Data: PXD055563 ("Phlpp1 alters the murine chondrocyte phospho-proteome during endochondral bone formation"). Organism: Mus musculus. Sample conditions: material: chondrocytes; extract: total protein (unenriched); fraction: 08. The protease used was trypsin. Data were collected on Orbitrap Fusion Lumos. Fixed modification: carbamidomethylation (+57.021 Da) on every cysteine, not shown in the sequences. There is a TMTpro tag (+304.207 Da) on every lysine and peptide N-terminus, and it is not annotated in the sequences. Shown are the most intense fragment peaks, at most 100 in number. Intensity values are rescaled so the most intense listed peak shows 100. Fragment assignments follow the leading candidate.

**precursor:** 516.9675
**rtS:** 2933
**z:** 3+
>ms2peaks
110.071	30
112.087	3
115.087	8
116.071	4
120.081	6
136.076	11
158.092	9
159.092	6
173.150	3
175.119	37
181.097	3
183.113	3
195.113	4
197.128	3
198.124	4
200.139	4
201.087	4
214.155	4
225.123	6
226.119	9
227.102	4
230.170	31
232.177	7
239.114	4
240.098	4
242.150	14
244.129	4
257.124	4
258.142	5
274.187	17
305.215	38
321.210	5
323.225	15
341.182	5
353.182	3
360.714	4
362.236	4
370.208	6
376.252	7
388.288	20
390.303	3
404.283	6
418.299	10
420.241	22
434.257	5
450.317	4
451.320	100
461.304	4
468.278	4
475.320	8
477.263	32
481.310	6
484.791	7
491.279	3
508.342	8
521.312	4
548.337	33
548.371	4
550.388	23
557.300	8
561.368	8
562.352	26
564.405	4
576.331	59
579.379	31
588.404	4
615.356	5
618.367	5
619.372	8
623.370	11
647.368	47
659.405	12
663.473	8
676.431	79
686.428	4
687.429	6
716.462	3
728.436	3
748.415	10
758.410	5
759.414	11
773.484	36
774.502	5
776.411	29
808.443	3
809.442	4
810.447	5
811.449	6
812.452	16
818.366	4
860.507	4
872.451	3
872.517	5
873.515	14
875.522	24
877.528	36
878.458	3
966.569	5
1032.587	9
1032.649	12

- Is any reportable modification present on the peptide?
  None.

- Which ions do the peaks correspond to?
  451.320 y1+; 579.379 y2+; 676.431 y3+; 773.484 y4+; 420.241 b1+; 477.263 b2+; 576.331 b3+; 647.368 b4+; 776.411 b5+; 561.368 y2-H2O+; 562.352 y2-NH3+; 659.405 y3-NH3+; 548.337 a3+; 619.372 a4+; 748.415 a5+; 195.113 int PP; 198.124 int PQ-CO; 201.087 int AE; 226.119 int PQ; 227.102 int EP; 305.215 tag ion

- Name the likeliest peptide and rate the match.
  DGVAEPPQK
Estimated confidence: 99%

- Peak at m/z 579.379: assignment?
  The m/z 579.379 peak is y2+, meaning the last 2 residues (QK), charge 1+.